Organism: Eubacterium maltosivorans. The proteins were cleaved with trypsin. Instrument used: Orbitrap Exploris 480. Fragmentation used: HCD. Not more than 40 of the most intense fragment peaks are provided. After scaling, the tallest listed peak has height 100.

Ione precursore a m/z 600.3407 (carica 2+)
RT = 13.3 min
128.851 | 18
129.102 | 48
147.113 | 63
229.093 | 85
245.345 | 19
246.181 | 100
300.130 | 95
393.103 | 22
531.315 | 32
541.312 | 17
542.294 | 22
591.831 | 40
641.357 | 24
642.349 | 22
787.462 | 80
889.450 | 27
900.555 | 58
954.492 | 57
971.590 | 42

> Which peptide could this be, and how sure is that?
NNAIKQGLDVK, probability 0.99

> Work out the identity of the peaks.
147.113 -> y1 | 246.181 -> y2 | 531.315 -> y5 | 787.462 -> y7 | 900.555 -> y8 | 971.590 -> y9 | 229.093 -> b2 | 300.130 -> b3 | 541.312 -> b5 | 954.492 -> b9 | 129.102 -> y1-H2O | 641.357 -> y6-H2O | 642.349 -> y6-NH3 | 591.831 -> prec-NH3++

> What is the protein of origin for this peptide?
Glutamate decarboxylase (CPZ25_017700, A0A4P9CDW7), residues 143 to 153.

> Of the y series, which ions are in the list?
y1, y2, y5, y7, y8 and y9.

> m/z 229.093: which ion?
Ion: b2. m/z: 229.093. Corresponds to the first 2 residues (NN), charge 1+.